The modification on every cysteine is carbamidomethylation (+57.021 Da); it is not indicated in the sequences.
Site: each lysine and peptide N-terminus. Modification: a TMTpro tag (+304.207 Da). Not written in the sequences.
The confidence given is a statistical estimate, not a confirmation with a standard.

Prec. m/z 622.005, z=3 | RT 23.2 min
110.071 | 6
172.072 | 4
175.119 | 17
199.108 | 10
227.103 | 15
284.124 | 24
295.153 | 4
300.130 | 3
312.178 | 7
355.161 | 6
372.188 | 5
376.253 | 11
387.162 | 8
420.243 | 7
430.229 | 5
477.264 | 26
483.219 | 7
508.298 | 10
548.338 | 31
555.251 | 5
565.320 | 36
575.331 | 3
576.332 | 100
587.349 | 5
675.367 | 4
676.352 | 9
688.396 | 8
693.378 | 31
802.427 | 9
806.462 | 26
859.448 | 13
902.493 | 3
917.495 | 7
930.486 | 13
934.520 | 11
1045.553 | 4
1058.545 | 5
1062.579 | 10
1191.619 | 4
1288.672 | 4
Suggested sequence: DGVPEGAQLQGPVHR (near certain)
Modified residues: only the fixed ones
Calculated monoisotopic mass: 1862.9923 Da
Share of listed intensity explained: 89%
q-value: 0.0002
Order taken from the database: P12-V13
Fragment annotation:
- H immonium, 110.07
- y1, 175.12
- internal PE-CO, 199.11
- internal PE, 227.10
- internal PEG, 284.12
- y2-NH3, 295.15
- y2, 312.18
- internal PEGA, 355.16
- b1, 420.24
- y12 3+, 430.23
- b2, 477.26
- internal PEGAQ, 483.22
- y4, 508.30
- a3, 548.34
- y5, 565.32
- b3, 576.33
- y6-NH3, 676.35
- y6, 693.38
- b5, 802.43
- y7, 806.46
- b6, 859.45
- a7, 902.49
- y8-NH3, 917.50
- b7, 930.49
- y8, 934.52
- y10-NH3, 1045.55
- b8, 1058.55
- y10, 1062.58
- y11, 1191.62
- y12, 1288.67

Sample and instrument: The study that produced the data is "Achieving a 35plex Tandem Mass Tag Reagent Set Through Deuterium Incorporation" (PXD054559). Taxonomy: Homo sapiens. Conditions of this sample: material: cells. Proteolysis: trypsin. The spectra were recorded with HCD fragmentation.